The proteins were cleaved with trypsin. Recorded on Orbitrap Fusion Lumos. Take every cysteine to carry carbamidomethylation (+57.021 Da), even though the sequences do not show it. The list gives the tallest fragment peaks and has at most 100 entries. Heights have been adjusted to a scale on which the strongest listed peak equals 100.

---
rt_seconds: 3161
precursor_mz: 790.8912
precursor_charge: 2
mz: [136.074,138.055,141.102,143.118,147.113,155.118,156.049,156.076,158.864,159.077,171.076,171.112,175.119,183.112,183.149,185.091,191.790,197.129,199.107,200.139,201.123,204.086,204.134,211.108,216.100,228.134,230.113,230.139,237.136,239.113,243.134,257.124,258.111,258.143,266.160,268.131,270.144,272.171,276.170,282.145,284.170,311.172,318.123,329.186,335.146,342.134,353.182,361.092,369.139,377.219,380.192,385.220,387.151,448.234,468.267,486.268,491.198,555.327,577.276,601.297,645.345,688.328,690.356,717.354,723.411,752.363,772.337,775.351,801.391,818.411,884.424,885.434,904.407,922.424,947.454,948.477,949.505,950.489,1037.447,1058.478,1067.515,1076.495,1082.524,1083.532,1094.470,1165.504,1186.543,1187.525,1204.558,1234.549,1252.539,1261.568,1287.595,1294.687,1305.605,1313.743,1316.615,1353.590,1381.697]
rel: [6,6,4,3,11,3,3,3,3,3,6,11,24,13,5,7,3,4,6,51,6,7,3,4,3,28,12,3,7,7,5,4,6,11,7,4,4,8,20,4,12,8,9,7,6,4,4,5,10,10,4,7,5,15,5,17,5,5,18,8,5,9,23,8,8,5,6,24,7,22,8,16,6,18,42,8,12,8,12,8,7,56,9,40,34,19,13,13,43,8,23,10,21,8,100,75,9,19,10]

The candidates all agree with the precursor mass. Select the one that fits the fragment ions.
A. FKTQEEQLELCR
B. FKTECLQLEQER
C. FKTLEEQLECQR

Chosen: A (FKTQEEQLELCR).

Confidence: confident
Explained peaks:
y1	175.119
y2	335.146
y3	448.234
y4	577.276
y5	690.356
y6	818.411
y7	947.454
y8	1076.495
y9	1204.558
y10	1305.605
y11^2	717.354
b2	276.170
b3	377.219
y2-NH3	318.123
y6-NH3	801.391
y8-H2O	1058.478
y9-H2O	1186.543
y9-NH3	1187.525
y10-H2O	1287.595
int. QEE-H2O	369.139
int. QEE	387.151